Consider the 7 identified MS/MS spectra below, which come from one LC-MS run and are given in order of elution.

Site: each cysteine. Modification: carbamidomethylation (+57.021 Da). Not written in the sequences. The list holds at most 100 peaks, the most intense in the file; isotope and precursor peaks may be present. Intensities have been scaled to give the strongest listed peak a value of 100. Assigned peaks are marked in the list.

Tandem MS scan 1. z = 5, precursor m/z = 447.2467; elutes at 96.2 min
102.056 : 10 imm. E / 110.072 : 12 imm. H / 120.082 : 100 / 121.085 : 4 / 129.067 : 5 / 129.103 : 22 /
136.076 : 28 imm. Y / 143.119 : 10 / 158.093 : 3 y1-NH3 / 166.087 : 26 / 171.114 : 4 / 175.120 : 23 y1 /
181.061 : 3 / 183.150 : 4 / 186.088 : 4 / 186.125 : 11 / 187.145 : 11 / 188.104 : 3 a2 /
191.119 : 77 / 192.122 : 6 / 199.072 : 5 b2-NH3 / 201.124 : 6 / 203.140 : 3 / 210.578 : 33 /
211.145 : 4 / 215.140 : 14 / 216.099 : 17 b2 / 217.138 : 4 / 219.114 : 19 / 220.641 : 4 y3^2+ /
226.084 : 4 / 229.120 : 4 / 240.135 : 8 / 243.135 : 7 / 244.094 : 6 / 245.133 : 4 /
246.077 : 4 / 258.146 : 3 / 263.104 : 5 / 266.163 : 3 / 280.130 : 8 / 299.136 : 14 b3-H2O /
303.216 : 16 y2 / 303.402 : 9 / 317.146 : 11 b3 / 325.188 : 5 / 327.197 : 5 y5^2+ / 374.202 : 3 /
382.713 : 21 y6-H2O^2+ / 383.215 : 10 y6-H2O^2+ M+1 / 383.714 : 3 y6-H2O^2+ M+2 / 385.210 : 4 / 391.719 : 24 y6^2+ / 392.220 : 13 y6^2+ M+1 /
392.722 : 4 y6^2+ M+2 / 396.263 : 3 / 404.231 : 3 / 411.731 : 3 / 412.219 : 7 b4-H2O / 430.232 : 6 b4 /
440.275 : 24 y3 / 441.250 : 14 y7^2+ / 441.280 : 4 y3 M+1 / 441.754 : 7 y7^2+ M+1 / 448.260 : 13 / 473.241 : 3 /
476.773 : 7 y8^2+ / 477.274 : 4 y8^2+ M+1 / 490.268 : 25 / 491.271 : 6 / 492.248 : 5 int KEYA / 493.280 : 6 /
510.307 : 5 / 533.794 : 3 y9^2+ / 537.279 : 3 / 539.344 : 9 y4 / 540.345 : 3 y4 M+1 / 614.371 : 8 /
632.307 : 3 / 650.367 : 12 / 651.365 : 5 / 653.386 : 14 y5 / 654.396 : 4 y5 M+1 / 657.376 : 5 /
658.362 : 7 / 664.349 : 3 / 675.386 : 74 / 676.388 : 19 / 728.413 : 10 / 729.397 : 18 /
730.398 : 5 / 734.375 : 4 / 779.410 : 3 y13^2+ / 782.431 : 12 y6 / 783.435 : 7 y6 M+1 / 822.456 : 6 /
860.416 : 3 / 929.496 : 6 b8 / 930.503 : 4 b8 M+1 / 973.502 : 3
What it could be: {"TNTILEKEYANAVENVHKR with an M+3 precursor": "good"}
Chemical formula: C96H157N29O32
Observed mass: 2231.197 Da (M+3 peak)
Order taken from the database: T1-N2, L5-E6, K7-E8, Y9-A10

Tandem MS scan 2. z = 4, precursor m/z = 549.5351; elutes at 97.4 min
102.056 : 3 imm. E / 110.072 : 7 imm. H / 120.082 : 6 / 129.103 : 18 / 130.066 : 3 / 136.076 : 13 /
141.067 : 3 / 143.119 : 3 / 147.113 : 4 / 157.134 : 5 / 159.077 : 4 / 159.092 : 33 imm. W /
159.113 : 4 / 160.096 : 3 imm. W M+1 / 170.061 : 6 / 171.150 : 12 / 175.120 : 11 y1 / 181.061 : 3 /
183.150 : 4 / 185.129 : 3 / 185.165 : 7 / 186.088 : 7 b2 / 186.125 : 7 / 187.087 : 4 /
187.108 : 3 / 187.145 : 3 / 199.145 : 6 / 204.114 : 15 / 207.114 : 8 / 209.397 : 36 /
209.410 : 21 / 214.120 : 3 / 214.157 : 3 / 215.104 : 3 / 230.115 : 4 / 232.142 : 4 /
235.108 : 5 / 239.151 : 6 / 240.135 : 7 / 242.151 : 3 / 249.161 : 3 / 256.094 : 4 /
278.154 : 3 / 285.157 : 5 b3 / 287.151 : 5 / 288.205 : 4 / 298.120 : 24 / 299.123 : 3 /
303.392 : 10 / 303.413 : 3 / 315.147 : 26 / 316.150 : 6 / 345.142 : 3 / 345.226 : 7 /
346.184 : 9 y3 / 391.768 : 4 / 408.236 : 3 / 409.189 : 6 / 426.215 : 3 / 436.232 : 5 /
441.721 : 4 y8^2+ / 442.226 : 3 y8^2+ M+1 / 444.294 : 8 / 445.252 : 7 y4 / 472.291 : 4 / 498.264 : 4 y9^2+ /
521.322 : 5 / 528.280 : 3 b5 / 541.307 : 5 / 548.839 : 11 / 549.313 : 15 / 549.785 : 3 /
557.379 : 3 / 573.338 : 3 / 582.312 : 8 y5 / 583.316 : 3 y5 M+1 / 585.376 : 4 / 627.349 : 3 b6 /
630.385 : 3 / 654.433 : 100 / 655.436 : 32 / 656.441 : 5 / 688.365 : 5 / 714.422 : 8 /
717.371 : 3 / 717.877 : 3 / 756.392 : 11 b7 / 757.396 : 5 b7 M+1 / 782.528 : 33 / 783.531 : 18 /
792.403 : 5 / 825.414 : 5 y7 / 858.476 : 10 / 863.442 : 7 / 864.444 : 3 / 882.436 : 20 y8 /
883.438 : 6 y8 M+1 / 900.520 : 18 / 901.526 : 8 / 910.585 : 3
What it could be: {"ANVKDVEVDSAAIGGWHVGNR with an M+1 precursor": "firm"}
Chemical formula: C94H148N30O31
Observed mass: 2194.111 Da (M+1 peak)
Order taken from the database: A1-N2, K4-D5, V8-A12, G15-W16, G19-N20

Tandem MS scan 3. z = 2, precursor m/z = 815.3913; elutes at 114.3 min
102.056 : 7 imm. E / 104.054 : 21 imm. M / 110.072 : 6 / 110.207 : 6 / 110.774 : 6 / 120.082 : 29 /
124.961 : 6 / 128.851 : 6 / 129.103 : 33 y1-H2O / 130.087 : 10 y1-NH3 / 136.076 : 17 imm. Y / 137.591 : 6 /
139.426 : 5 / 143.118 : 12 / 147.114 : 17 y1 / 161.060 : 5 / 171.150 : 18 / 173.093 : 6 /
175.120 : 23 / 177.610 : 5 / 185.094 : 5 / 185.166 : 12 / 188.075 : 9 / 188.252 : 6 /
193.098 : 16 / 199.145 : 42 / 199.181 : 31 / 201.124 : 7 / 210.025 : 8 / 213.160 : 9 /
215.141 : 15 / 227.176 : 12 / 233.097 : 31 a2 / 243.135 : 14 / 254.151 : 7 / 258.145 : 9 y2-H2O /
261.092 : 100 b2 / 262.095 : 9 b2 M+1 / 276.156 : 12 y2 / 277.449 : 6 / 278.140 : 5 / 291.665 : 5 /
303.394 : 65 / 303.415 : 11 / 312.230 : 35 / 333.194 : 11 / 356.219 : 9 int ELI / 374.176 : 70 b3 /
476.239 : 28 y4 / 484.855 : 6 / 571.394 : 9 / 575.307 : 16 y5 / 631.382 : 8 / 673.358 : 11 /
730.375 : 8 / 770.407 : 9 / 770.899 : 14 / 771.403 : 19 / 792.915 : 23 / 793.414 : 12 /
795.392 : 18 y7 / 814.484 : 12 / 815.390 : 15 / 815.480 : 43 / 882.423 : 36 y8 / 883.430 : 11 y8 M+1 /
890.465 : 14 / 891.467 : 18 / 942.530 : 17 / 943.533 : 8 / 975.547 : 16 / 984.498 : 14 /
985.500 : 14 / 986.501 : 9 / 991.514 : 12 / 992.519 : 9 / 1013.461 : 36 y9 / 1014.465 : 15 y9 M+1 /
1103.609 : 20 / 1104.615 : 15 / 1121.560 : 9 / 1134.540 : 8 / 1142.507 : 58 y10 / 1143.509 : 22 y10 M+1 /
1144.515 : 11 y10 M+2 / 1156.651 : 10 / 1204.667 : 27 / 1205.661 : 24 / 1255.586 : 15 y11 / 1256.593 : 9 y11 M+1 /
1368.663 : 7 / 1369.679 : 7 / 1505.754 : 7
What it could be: {"MELIEMSGYVAEEK with an M+1 precursor": "firm"}
Chemical formula: C70H113N15O25S2
Observed mass: 1628.768 Da (M+1 peak)
Order taken from the database: M1-E2, G8-Y9, A11-E12

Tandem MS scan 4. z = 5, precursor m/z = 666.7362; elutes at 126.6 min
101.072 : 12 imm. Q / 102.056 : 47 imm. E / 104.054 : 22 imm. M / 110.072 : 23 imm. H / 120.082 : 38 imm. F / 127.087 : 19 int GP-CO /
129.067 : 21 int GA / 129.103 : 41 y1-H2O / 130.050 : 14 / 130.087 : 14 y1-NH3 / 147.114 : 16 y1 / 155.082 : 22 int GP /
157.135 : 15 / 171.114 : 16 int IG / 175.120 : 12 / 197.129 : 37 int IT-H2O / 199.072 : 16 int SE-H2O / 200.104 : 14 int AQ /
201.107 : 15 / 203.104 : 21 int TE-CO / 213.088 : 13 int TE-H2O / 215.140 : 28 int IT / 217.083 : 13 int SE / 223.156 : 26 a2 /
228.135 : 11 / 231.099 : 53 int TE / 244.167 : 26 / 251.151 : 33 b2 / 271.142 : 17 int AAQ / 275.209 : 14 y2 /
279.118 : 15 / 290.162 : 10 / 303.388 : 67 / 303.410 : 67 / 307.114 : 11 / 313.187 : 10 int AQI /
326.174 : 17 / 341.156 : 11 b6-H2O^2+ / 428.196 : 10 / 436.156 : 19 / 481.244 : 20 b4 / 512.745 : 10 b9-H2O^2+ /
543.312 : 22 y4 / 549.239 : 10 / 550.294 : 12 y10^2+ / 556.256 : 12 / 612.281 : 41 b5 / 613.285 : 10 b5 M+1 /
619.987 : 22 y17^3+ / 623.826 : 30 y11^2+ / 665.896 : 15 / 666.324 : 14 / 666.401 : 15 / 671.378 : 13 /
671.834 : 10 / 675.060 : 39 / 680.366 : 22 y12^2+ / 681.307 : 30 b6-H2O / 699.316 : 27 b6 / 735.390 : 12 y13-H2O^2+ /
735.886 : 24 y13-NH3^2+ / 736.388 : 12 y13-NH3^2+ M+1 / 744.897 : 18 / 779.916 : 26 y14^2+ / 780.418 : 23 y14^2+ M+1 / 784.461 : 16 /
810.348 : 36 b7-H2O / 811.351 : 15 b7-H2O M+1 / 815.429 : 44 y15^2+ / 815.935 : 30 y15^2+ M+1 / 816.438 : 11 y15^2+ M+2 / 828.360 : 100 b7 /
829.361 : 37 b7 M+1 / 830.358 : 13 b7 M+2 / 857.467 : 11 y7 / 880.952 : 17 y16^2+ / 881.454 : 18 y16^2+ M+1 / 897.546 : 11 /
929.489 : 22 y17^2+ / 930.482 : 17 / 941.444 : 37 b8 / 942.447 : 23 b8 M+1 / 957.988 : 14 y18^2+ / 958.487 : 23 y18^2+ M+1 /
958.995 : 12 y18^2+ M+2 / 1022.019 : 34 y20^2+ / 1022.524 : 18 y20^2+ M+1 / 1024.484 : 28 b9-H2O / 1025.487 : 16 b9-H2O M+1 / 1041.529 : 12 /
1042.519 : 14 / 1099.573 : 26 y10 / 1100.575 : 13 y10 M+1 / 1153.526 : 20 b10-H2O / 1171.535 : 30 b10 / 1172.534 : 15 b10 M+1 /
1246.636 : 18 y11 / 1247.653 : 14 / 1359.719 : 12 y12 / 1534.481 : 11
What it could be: {"HITEMSELTEIGAGPMAAQIFGNAGKEHMKK with an M+3 precursor": "firm"}
Chemical formula: C143H232N40O45S3
Observed mass: 3328.645 Da (M+3 peak)
Order taken from the database: H1-I2, T3-E4, T9-E10, G12-A13, A18-Q19, G22-A24, G25-E27, H28-M29

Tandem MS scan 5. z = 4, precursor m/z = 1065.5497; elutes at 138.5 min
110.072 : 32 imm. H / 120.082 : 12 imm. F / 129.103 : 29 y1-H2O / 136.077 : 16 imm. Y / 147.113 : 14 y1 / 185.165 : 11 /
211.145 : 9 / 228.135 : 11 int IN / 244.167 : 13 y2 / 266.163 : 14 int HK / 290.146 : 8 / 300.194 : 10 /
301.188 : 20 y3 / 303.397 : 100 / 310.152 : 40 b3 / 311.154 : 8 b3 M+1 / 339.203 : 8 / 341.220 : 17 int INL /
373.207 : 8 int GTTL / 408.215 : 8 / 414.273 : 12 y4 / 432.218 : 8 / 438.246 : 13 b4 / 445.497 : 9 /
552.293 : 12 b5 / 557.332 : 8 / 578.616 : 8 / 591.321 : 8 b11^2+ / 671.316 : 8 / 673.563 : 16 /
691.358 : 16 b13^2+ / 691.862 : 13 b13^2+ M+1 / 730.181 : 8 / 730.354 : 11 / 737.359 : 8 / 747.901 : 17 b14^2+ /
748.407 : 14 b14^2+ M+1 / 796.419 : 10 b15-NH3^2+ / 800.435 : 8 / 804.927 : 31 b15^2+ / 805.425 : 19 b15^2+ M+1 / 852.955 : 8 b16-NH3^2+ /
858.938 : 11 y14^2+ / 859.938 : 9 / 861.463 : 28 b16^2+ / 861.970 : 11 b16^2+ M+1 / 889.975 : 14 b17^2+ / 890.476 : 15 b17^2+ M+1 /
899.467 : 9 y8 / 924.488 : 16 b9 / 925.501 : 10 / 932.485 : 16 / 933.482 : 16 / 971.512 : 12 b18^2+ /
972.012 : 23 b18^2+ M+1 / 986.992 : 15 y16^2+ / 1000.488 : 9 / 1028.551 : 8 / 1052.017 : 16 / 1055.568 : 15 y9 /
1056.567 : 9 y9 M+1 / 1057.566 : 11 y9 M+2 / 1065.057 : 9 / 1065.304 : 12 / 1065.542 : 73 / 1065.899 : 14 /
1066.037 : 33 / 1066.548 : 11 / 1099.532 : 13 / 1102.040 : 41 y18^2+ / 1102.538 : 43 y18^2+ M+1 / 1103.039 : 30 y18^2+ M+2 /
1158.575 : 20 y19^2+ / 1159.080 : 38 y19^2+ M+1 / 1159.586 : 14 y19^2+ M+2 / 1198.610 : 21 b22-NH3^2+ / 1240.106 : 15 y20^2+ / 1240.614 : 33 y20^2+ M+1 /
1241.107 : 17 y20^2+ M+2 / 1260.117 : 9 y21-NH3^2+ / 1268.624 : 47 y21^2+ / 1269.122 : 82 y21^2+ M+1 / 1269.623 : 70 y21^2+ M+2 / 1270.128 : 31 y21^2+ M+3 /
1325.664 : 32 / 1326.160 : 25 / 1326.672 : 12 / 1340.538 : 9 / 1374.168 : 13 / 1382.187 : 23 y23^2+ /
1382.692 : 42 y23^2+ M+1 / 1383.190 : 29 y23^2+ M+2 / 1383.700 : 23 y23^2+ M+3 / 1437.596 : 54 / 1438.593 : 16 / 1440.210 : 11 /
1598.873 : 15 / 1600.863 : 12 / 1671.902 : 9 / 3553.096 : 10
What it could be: {"TAHKNGTTLKEEAINLGYLTEQQFNDWVRPEQMLGPK with an M+2 precursor": "firm"}
Chemical formula: C188H294N52O59S
Observed mass: 4258.170 Da (M+2 peak)
Order taken from the database: T1-H3, G6-L9, K10-E11, E12-A13, T20-E21, F24-V28, P30-M33

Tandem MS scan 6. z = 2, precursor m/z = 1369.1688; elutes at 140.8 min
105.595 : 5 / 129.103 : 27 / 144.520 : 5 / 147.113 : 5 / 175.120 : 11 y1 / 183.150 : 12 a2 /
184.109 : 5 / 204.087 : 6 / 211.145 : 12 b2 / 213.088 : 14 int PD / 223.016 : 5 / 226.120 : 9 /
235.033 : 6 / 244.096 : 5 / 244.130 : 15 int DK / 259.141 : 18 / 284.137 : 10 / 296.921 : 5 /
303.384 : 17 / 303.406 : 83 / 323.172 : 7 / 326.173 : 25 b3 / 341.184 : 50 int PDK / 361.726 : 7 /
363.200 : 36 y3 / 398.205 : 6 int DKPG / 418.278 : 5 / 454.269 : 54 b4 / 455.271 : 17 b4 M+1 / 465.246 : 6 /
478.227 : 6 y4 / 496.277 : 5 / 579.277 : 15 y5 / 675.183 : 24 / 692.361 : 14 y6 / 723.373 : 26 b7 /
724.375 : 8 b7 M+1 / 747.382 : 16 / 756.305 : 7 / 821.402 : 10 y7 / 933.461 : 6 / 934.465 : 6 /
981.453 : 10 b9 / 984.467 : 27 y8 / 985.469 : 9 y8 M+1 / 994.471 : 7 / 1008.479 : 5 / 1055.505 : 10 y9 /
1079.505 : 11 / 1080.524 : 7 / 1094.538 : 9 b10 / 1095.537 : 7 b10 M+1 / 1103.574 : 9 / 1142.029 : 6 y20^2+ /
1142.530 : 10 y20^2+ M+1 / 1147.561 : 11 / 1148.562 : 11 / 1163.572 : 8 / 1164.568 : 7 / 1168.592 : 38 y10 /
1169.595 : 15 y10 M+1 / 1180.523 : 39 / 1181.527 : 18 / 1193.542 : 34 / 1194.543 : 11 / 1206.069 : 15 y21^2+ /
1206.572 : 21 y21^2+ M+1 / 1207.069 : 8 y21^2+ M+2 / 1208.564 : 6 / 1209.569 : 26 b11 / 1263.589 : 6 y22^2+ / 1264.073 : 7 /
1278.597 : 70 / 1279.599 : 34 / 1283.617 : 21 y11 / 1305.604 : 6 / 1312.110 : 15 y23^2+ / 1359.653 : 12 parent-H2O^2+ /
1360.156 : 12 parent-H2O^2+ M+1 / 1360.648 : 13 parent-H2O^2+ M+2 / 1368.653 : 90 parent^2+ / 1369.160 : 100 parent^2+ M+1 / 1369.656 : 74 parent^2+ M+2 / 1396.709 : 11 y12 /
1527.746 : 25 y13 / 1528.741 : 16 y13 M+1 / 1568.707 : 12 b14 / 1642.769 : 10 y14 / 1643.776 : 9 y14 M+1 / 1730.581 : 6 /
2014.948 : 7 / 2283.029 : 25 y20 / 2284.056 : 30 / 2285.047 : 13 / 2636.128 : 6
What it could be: {"LPDKPGDEELDMLDLAYELTDTSR with an M+1 precursor": "good"}
Chemical formula: C117H186N28O45S
Observed mass: 2736.323 Da (M+1 peak)
Order taken from the database: P5-D7, T22-S23

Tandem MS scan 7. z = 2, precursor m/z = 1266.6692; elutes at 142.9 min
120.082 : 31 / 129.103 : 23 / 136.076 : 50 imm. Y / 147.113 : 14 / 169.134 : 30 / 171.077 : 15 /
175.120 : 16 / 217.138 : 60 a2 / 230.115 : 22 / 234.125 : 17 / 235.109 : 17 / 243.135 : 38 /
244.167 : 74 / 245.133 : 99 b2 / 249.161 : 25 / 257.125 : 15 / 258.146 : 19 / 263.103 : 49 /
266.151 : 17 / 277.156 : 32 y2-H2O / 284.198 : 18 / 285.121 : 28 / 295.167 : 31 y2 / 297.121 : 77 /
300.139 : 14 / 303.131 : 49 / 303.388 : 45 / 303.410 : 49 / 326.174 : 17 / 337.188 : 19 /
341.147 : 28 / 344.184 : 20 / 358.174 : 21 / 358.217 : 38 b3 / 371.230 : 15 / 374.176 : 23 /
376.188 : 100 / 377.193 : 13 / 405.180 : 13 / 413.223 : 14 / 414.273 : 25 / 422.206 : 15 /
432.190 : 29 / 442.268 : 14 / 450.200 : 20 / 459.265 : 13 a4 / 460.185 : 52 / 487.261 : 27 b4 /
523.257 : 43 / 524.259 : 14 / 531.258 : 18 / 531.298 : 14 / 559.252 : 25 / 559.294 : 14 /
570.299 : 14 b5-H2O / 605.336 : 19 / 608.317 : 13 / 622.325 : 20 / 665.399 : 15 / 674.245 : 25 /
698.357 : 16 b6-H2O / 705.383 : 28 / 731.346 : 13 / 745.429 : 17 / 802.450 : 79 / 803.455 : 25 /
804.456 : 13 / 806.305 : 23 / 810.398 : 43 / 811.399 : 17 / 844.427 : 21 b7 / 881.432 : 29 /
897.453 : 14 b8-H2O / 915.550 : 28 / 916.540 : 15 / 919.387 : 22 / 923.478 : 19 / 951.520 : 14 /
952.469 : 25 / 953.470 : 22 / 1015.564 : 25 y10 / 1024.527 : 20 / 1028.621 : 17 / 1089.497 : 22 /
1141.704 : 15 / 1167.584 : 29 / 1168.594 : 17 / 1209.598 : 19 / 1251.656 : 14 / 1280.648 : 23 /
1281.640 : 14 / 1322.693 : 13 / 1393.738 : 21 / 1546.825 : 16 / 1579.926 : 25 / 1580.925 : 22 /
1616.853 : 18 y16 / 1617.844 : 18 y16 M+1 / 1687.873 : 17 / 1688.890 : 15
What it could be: {"LMLETQQAANTLMAHAAASGLLYL with an M+1 precursor": "good"}
Chemical formula: C111H183N29O34S2
Observed mass: 2531.324 Da (M+1 peak)
Order taken from the database: L1-M2, T5-Q7, A9-A14, H15-L22, Y23-L24

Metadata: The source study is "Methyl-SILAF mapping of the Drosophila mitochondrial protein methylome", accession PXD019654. Species sampled: Drosophila melanogaster. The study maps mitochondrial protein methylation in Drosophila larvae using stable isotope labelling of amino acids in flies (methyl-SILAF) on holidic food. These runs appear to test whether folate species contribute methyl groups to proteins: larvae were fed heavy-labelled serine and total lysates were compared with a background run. Digestion enzyme: trypsin. Fragmented by HCD.